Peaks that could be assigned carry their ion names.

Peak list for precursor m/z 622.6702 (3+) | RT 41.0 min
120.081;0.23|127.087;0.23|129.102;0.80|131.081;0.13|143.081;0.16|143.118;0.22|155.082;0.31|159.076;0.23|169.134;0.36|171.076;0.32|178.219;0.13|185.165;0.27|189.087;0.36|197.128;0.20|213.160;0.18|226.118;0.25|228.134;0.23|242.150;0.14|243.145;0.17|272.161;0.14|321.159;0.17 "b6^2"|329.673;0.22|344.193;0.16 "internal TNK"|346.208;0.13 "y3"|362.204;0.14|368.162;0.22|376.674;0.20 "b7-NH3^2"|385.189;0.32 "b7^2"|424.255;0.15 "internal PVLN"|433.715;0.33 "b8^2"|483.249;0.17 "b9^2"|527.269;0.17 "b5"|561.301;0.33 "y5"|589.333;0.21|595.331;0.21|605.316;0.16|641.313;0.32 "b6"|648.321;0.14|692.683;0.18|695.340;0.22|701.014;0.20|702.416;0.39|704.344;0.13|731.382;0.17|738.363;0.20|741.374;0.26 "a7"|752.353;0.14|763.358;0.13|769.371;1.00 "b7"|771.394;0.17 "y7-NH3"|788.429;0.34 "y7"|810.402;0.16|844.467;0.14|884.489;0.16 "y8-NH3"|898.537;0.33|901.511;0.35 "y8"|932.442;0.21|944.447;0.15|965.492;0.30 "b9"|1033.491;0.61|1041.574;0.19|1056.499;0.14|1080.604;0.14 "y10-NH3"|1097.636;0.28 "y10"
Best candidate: ANRGQNQPVLNITNKQA
Estimated probability: 0.99
Mods: none; Chemical formula: C77H132N28O26; Explained intensity: 35%; Bond coverage: 8 of 16; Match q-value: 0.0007; From protein: Carbamoyl-phosphate synthase [ammonia], mitochondrial (CPS1, P31327); Location: 314-330; Taxon: Homo sapiens; Measured neutral mass: 1864.989 Da

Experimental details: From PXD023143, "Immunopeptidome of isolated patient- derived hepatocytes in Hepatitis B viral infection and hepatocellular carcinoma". Sample source (organism): Homo sapiens. Sample conditions: extract: HLA-I bound peptides (immunoprecipitation). No enzymatic digestion preceded the measurement of these peptides. The instrument in this experiment was Orbitrap Fusion Lumos; ions were fragmented by HCD.